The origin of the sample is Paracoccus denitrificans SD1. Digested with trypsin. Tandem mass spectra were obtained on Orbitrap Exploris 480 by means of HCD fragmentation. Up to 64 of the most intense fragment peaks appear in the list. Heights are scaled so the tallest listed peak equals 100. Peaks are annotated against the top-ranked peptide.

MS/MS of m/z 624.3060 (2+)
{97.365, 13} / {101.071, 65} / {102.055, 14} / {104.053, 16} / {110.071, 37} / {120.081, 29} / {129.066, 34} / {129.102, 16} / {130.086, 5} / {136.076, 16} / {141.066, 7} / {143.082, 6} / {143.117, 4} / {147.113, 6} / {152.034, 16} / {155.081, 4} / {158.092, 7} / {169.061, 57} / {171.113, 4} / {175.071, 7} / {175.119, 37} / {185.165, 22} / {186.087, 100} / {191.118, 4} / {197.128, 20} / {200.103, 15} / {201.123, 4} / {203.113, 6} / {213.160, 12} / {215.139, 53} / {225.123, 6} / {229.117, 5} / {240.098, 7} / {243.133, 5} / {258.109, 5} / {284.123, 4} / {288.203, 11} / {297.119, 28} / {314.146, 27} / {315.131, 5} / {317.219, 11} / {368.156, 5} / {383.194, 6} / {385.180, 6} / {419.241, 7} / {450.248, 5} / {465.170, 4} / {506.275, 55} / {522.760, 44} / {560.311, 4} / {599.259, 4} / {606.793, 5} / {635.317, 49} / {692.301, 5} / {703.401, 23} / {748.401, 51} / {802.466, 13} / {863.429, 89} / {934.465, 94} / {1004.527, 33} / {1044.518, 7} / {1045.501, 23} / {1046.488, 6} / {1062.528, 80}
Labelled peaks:
imm. Q: 101.071
imm. E: 102.055
imm. M: 104.053
a2: 158.092
b2-NH3: 169.061
y1: 175.119
b2: 186.087
int(QA): 200.103
int(DL-CO): 201.123
int(LE-CO): 215.139
int(LE-H2O): 225.123
int(DL): 229.117
int(LE): 243.133
y2: 288.203
b3-NH3: 297.119
b3: 314.146
int(QAD): 315.131
b4-NH3: 368.156
b4: 385.180
y3: 419.241
y4: 506.275
y9-H2O++: 522.760
y5: 635.317
y6: 748.401
y7: 863.429
y8: 934.465
y9-H2O: 1044.518
y9-NH3: 1045.501
y9: 1062.528
Best candidate: GQQADLESMLR [99%]
Mods: none
Formula: C50H86N16O19S
Calculated mass: 1246.5976 Da
Error: -0.1 ppm
From protein: Uncharacterized protein (Pden_0919, A1B0I6)
Protein positions: 27-37
Species: Paracoccus denitrificans
Measured neutral mass: 1246.597 Da